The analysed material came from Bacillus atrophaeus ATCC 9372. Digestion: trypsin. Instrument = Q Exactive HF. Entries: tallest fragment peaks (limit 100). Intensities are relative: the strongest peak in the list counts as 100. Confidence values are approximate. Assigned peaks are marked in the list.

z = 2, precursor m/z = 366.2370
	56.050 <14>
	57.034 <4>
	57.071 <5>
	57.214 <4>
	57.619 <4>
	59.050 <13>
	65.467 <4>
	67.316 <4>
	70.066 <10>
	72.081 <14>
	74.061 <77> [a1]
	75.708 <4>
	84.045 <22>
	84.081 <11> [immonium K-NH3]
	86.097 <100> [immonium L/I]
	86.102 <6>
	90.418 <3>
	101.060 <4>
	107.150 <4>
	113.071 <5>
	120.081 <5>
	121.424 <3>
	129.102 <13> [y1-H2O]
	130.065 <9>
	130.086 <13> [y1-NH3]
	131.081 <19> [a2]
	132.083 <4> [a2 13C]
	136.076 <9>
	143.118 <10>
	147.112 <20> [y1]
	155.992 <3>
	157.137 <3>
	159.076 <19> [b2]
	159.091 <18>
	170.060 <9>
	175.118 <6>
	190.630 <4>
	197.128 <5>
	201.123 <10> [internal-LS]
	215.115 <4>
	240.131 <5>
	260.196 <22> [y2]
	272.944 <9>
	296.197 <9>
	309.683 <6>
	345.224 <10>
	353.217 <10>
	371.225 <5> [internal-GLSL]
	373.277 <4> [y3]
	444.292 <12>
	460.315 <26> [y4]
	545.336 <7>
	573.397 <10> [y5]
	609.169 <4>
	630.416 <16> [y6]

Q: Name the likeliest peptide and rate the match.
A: TGLSLIK - 99%

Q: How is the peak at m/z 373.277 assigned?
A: Peak m/z 373.277 -> y3: the last 3 residues (LIK), charge 1+.

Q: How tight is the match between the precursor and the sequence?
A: Taking 366.2367 as the calculated m/z, the error equals +0.8 ppm.